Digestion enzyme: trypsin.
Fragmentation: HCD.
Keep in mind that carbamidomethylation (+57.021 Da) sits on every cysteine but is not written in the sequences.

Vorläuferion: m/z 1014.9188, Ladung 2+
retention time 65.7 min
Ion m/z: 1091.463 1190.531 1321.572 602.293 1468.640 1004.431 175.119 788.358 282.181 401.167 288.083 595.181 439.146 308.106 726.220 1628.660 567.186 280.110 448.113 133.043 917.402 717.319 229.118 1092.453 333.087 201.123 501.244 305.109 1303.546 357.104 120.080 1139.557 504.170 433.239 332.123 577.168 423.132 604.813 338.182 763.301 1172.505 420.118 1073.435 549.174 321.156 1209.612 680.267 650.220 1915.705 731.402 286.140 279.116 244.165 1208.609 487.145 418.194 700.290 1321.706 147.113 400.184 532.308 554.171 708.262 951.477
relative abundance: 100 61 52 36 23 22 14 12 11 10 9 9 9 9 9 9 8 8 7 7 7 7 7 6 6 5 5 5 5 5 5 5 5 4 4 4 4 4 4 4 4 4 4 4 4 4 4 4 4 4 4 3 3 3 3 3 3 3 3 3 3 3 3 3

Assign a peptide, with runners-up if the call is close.
IDGDCFMVSSEADTYYR
ID confidence: firm

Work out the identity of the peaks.
120.080 = immonium F, 133.043 = immonium C(cam), 175.119 = y1, 201.123 = a2, 229.118 = b2, 279.116 = int. FM, 280.110 = int. CF-CO, 286.140 = b3, 288.083 = int. DGD, 308.106 = int. CF, 321.156 = y2-NH3, 333.087 = int. GDC, 338.182 = y2, 401.167 = b4, 423.132 = int. DCF, 439.146 = int. CFM, 448.113 = int. DGDC, 501.244 = y3, 554.171 = int. DCFM, 602.293 = y4, 680.267 = a6, 700.290 = y5-NH3, 708.262 = b6, 717.319 = y5, 788.358 = y6, 917.402 = y7, 1004.431 = y8, 1091.463 = y9, 1190.531 = y10, 1321.572 = y11, 1468.640 = y12, 1628.660 = y13

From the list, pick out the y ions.
y1, y2, y3, y4, y5, y6, y7, y8, y9, y10, y11, y12 and y13.